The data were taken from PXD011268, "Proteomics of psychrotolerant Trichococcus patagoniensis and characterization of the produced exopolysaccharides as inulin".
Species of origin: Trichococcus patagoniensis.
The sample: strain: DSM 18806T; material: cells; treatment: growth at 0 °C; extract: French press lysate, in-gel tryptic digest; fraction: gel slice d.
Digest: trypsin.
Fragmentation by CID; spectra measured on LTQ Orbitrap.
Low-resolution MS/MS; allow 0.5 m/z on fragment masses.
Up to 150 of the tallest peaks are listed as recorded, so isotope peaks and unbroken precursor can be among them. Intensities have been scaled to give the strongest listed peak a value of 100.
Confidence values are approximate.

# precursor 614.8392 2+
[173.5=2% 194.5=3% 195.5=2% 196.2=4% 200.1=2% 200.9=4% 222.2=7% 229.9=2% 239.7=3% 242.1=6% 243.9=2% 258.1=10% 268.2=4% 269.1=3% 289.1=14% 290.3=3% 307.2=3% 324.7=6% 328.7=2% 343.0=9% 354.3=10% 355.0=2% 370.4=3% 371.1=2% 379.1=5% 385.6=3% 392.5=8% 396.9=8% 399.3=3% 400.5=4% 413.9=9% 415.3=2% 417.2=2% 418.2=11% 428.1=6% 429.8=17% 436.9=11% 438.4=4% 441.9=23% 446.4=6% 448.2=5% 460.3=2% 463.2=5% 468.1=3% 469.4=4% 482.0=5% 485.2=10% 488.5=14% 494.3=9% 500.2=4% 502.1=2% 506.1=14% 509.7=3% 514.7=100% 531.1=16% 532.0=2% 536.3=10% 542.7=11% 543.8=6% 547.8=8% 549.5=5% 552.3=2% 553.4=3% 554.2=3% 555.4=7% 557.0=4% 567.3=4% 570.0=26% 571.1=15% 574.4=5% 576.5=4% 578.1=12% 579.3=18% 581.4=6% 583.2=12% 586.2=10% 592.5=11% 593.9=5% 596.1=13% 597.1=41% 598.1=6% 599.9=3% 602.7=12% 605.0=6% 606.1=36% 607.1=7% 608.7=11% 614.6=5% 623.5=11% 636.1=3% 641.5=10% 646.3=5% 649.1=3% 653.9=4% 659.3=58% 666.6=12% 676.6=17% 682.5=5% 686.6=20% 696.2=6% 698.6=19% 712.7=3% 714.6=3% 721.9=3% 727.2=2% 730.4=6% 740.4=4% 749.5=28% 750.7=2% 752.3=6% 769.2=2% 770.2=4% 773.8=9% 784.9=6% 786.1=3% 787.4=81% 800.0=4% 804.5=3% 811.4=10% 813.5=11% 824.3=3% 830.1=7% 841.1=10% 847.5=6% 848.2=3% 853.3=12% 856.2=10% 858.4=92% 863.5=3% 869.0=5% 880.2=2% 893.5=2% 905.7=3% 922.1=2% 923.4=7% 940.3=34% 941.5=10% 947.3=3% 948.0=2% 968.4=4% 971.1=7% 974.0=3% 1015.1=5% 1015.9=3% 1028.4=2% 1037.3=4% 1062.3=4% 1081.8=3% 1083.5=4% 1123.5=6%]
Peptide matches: {"AEGIAKQLENR": "99%"}
Calculated monoisotopic mass: 1227.6571 Da
Precursor error: +5.4 ppm
Matched intensity: 38%
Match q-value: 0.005
Species: Trichococcus patagoniensis
Peak annotations: 258.1 is b3+, 289.1 is y2+, 343.0 is a4+, 371.1 is b4+, 418.2 is y3+, 429.8 is y7++, 514.7 is y9++, 531.1 is y4+, 532.0 is y4+ isotope, 579.3 is y10++, 606.1 is prec-H2O++, 659.3 is y5+, 787.4 is y6+, 811.4 is b8+, 858.4 is y7+, 923.4 is b9-NH3+, 940.3 is b9+, 941.5 is b9+ isotope, 1028.4 is y9+